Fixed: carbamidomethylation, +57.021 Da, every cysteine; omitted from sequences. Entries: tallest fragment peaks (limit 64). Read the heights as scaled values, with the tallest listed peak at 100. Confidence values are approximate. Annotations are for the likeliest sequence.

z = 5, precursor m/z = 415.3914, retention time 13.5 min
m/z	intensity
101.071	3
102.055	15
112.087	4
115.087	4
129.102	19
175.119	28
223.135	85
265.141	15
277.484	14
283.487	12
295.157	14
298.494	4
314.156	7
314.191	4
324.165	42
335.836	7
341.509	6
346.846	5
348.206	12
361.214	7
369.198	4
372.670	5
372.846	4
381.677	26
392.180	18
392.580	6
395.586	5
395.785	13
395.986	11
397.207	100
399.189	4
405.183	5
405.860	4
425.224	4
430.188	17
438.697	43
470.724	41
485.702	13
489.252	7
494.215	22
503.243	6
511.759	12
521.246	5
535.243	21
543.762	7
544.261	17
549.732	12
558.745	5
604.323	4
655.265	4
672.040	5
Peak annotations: 397.207: b8++; 223.135: y3++; 438.697: y7++; 324.165: y5++; 470.724: b9++; 175.119: y1; 381.677: y6++; 494.215: y8-NH3++; 535.243: b10++; 430.188: y7-NH3++; 102.055: imm E; 265.141: b8+++; 314.156: b9+++; 558.745: y9-NH3++; 372.670: y6-H2O++; 604.323: b6-NH3; 314.191: y2-NH3; 112.087: imm R-NH3; 101.071: imm Q
Interpretation: GPRPGRGDM[+15.9949]EQNDSDNRR
Certainty: 90%
Not ruled out: none found
Modified residues: oxidation on M9 | Calculated monoisotopic mass: 2071.9202 Da | Precursor mass error: +0.2 ppm | Share of listed intensity explained: 64% | Cleavages seen: 8 of 17 | Precursor neutral mass: 2071.921 Da | Order not fixed by the main ion series: G1-D8, S14-D15, N16-R17

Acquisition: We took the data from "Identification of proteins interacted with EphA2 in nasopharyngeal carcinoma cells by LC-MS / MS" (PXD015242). The material is from Homo sapiens. Sample conditions: strain: 5-8F nasopharyngeal carcinoma cell line; material: cell lysate; health: nasopharyngeal carcinoma; extract: anti-EphA2 co-immunoprecipitate, SDS-PAGE in-gel tryptic digest. Digestion: trypsin. Instrument and fragmentation method: Q Exactive, HCD.